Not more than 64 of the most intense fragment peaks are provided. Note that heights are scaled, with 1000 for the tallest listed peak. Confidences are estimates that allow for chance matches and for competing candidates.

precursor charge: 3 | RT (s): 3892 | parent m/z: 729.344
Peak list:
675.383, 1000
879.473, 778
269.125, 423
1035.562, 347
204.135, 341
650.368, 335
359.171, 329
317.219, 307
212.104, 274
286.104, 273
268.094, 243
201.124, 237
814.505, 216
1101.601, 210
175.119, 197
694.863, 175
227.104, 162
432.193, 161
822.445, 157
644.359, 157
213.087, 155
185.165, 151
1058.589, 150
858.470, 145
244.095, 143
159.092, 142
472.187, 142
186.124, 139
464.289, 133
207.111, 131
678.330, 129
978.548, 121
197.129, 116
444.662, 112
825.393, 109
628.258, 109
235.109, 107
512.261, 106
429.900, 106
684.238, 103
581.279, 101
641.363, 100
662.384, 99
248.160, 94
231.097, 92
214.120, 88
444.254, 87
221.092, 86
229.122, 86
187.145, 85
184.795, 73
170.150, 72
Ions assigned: 186.124 (y2-H2O), 204.135 (y2), 214.120 (int. GVG), 269.125 (int. PGN), 286.104 (b3-H2O), 317.219 (y3), 359.171 (int. FPN), 464.289 (y4), 675.383 (y6), 822.445 (y7), 825.393 (y16-NH3(2+)), 879.473 (y8), 978.548 (y9), 1035.562 (y10)
First choice: DSTESAEPGNYGVGFPNFLGK, probability 0.90
PTMs: none
Calculated monoisotopic mass: 2184.9964 Da
Matched intensity: 46%
Backbone bonds with an ion: 8 of 20
Order not fixed by the main ion series: D1-Y11, P16-N17, G20-K21

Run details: The proteins underwent trypsin digestion. Source instrument: Orbitrap Fusion Lumos.